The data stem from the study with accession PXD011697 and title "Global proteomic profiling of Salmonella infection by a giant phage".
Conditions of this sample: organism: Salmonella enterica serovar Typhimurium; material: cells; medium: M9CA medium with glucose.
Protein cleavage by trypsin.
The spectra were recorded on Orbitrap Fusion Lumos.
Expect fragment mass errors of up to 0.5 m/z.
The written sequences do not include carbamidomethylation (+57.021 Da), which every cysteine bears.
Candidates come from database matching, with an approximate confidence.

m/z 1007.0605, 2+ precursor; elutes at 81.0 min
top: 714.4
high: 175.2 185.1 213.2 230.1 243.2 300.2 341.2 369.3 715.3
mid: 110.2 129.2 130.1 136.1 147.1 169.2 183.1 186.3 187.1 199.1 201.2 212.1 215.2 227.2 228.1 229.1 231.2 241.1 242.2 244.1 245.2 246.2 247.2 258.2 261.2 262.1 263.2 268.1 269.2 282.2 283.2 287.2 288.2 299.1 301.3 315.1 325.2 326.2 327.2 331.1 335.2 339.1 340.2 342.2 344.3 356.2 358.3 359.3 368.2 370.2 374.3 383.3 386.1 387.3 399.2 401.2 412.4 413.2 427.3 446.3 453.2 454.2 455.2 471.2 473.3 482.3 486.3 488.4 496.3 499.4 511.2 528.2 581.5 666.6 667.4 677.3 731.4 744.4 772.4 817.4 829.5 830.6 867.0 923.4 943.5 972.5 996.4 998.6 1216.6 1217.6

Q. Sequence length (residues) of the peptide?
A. Peptide length = 19 residues.

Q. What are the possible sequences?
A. QTGVIQGLPLQFSGNNLVK
Posterior probability: 99%

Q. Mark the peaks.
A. y1 (147.1); y2 (246.2); y3 (359.3); y4 (473.3); y7 (731.4); y11 (1216.6); b2 (230.1); b3 (287.2); b4 (386.1); b5 (499.4); y1-H2O (129.2); y3-H2O (341.2); y4-H2O (455.2); y7-NH3 (714.4); b2-H2O (212.1); b2-NH3 (213.2); b3-H2O (269.2); b4-H2O (368.2); b4-NH3 (369.3); b5-NH3 (482.3); a4 (358.3); a5 (471.2); y7-NH3 13C (715.3)

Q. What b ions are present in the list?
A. b2, b3, b4 and b5.

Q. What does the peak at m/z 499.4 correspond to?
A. The peak at m/z 499.4 is b5: the first 5 residues (QTGVI), charge 1+.

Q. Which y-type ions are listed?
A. y1, y2, y3, y4, y7 and y11.

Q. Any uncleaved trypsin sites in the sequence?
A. There are none.